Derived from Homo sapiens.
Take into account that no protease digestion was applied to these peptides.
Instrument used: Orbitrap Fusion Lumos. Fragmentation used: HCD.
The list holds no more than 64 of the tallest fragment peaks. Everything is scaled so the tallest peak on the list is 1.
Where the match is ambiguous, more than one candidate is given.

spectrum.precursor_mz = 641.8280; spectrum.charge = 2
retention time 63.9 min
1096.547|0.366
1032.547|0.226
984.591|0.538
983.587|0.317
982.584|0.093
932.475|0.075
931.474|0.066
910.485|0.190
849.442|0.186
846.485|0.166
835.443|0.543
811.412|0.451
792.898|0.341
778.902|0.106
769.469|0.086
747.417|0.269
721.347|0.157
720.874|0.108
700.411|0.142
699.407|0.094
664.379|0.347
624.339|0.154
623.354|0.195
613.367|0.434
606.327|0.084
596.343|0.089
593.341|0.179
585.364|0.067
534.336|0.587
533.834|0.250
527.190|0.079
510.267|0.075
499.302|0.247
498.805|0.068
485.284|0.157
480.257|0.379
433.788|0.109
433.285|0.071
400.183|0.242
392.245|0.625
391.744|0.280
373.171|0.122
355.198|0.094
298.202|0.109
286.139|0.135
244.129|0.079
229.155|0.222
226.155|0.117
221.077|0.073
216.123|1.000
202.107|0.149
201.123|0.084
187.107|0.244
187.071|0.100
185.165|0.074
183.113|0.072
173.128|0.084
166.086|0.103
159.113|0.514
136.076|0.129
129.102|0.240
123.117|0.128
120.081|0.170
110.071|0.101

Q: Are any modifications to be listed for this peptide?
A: Yes, oxidation on M6.

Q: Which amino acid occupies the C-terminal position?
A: Phenylalanine, F.

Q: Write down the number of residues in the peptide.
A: It contains 12 residues.

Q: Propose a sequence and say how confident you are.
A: SVGEVM[Oxidation]AIGRTF
Confidence: very high, 99%

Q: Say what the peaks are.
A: F immonium at 120.081, a2 at 159.113, y1 at 166.086, b2 at 187.107, b3 at 244.129, internal VGE at 286.139, b4 at 373.171, y4 at 480.257, y5 at 593.341, y6 at 664.379, y7-CH4SO at 747.417, y7 at 811.412, y8-CH4SO at 846.485, y8 at 910.485, y10-CH4SO at 1032.547, y10 at 1096.547

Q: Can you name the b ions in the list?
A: b2, b3 and b4.

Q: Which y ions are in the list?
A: y1, y4, y5, y6, y7, y8 and y10.

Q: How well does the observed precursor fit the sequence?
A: Error in ppm: +2.1 (calculated m/z 641.8266).